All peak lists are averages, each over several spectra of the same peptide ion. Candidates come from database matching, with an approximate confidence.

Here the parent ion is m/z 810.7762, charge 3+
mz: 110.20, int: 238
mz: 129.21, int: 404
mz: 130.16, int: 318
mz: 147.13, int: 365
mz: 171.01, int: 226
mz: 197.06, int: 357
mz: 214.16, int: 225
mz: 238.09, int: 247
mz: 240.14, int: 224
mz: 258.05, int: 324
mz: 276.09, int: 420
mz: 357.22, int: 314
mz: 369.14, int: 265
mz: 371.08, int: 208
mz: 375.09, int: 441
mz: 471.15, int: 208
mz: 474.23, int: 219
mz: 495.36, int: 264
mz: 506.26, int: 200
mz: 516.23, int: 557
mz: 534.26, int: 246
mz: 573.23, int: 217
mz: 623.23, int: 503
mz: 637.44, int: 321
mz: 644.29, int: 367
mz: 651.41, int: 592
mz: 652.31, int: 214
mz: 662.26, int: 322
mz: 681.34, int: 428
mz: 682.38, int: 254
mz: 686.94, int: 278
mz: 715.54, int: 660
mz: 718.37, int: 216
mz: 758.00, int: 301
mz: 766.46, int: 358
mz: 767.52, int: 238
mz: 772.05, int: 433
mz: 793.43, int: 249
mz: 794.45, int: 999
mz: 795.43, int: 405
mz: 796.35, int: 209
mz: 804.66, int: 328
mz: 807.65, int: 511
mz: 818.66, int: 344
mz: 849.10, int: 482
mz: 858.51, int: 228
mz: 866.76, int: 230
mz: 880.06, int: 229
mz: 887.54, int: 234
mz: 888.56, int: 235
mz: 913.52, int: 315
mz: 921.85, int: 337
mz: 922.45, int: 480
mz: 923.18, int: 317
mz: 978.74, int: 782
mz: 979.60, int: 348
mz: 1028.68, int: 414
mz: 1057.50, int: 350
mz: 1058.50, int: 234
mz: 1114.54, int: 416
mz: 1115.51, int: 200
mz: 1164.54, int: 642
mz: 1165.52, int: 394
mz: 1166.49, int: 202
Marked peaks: y1 = 147.13 | y2 = 276.09 | y3 = 375.09 | y4 = 474.23 | y4 2+ = 238.09 | y8 = 888.56 | b2 = 214.16 | b5 = 495.36 | b6 = 681.34 | b7 = 794.45 | b11 = 1164.54 | b12 2+ = 651.41 | b13 2+ = 686.94 | b14 2+ = 715.54 | b15 2+ = 772.05 | b16 2+ = 807.65 | b18 2+ = 922.45 | b20 2+ = 1028.68 | b2-NH3 = 197.06 | H immonium = 110.20 | b7 isotope = 795.43 | b11 isotope = 1165.52
Call: GRPALWIPGTDHAGIATQ[+0.9840]LVVEK, 99%
Mods: deamidation on Q18
Formula: C110H176N30O32
Bond coverage: 15 of 22
Stretches of unproven order: G1-R2, P3-L5, P8-D11, T17-Q18

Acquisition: The biological material was derived from Zea mays. Fragmentation was done with HCD. Fragment masses are of low resolution, good to about 0.5 m/z.